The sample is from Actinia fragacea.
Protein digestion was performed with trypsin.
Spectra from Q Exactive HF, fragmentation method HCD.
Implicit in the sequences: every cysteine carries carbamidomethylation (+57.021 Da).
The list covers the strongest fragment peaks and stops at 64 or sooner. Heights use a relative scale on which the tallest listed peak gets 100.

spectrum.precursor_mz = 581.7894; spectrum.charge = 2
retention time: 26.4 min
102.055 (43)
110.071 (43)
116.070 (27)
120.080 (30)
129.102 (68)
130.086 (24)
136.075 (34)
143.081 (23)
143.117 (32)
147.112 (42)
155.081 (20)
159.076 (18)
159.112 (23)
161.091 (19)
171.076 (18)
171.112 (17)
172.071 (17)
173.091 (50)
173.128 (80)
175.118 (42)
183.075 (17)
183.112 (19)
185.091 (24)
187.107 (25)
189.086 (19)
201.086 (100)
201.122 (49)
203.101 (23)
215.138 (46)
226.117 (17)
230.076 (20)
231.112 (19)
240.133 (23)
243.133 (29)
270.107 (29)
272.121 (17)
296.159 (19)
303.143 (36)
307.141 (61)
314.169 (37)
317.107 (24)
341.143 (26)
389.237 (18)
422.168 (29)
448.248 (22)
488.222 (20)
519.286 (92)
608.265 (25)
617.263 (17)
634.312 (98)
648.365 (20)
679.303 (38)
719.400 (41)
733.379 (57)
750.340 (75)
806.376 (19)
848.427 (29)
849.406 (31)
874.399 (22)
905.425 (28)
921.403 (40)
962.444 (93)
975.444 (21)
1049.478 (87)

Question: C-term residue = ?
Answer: Residue: arginine (R).

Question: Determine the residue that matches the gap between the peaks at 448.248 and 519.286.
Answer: Spacing 71.038 -> alanine (A), residue mass 71.037.

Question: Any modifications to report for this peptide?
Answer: None.

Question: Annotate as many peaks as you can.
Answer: 175.118: y1 +R, 448.248: y4 +SVS, 519.286: y5 +A, 634.312: y6 +D, 733.379: y7 +V, 905.425: y9 +GD, 962.444: y10 +G, 1049.478: y11 +S, 201.122: b2 +LS, 183.112: b2-H2O, 240.133: b3-H2O, 173.128: a2, 230.076: int(GGD), 272.121: int(GDV), 317.107: int(SGGD)

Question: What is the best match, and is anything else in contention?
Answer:
  LSGGDVDASVSR - secure, 99%